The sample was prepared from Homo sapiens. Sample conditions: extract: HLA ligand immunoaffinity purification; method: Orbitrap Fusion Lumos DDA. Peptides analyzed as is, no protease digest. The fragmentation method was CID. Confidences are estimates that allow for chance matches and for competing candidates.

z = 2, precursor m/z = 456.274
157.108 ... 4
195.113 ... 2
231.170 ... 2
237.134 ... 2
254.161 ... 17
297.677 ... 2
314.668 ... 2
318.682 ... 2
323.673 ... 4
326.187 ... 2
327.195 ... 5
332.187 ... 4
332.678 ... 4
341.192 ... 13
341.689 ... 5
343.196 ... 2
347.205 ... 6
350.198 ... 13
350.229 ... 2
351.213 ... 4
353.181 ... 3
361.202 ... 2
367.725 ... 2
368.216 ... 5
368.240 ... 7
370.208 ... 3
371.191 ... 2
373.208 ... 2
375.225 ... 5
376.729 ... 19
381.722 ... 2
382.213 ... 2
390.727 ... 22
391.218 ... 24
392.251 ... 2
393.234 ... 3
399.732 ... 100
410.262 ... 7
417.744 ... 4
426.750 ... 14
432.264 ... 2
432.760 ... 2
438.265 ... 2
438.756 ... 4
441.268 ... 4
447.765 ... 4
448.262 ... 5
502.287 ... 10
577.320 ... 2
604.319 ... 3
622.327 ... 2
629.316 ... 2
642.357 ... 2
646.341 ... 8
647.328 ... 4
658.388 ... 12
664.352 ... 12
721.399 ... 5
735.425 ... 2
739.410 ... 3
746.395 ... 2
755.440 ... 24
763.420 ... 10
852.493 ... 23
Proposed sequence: RPRPSSVL
Estimated confidence: 90%
Mods: none; Elemental formula: C39H70N14O11; Bonds covered: 6 of 7
Peaks accounted for:
m/z 231.170: y2
m/z 237.134: b2-NH3
m/z 254.161: b2
m/z 297.677: b5^2
m/z 332.187: b6-H2O^2
m/z 332.678: b6-NH3^2
m/z 341.192: b6^2
m/z 351.213: int. PRP
m/z 371.191: int. PSSV
m/z 381.722: b7-H2O^2
m/z 382.213: b7-NH3^2
m/z 390.727: b7^2
m/z 392.251: b3-H2O
m/z 393.234: b3-NH3
m/z 410.262: b3
m/z 447.765: precursor-NH3^2
m/z 502.287: y5
m/z 577.320: b5-NH3
m/z 658.388: y6
m/z 664.352: b6-NH3
m/z 755.440: y7
m/z 763.420: b7-NH3